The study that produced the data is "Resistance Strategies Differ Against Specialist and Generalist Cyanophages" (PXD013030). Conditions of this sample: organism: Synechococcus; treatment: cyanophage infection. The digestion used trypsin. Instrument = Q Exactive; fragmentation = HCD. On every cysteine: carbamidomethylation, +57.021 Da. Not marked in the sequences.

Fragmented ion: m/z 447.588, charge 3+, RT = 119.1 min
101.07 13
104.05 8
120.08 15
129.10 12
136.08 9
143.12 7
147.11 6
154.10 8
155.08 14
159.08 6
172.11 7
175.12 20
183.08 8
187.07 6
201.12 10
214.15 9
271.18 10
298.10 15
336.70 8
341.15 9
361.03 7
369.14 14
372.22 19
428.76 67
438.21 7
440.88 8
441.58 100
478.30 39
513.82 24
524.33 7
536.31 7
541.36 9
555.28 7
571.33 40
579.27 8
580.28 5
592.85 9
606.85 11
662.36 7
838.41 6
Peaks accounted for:
| m/z | ion |
|---|---|
| 175.12 | y1 +R |
| 541.36 | y4 +PLR |
| 271.18 | y4^2+ |
| 336.70 | y5^2+ +M |
| 372.22 | y6^2+ +A |
| 428.76 | y7^2+ +L |
| 478.30 | y8^2+ +V |
| 513.82 | y9^2+ +A |
| 571.33 | y10^2+ +D |
| 606.85 | y11^2+ +A |
| 524.33 | y4-NH3 |
| 183.08 | b2-NH3 |
| 298.10 | b3-NH3 |
| 369.14 | b4-NH3 |
| 101.07 | a1 |
| 172.11 | a2 |
| 441.58 | p-H2O^3+ |
| 159.08 | AD-CO internal |
| 187.07 | AD internal |
| 104.05 | imm M |
Leading candidate: QADAVLAMPLRR
Conf.: firm, 99%
Formula: C57H101N19O16S | Theoretical neutral mass: 1339.7394 Da | Bond coverage: 9 of 11 | Measured neutral mass: 1339.742 Da | Residues the ladder does not order: P9-R11